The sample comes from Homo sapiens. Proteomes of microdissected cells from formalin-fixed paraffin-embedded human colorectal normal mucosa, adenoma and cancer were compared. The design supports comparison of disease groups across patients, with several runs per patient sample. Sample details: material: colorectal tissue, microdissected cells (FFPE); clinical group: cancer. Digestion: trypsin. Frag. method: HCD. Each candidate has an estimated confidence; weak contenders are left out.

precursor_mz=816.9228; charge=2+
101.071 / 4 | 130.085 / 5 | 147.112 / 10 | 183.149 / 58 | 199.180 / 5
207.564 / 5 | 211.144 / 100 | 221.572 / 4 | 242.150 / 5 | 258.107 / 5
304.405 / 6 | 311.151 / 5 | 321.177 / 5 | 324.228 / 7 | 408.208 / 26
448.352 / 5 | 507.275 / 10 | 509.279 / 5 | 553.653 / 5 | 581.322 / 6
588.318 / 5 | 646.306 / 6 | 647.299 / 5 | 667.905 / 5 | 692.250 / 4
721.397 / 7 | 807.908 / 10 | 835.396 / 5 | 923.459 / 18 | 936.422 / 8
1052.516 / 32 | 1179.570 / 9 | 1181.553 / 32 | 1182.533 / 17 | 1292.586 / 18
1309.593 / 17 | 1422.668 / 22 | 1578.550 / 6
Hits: {"PLIQEESDTIVSSSK": "99%"}
PTMs: none | Chemical formula: C69H117N17O28 | Protein: Nucleosome-remodeling factor subunit BPTF (BPTF, Q12830) | Protein's organism: Homo sapiens | Observed mass: 1631.831 Da
Interpreted peaks: Imm-Q at 101.071 | y1-NH3+ at 130.085 | y1+ at 147.112 | a2+ at 183.149 | b2+ at 211.144 | IQ internal at 242.150 | QE internal at 258.107 | y3+ at 321.177 | b3+ at 324.228 | y4+ at 408.208 | y5+ at 507.275 | b5+ at 581.322 | y12-H2O++ at 646.306 | y7+ at 721.397 | precursor-H2O++ at 807.908 | y9+ at 923.459 | y10+ at 1052.516 | y11+ at 1181.553 | y12-NH3+ at 1292.586 | y12+ at 1309.593 | y13+ at 1422.668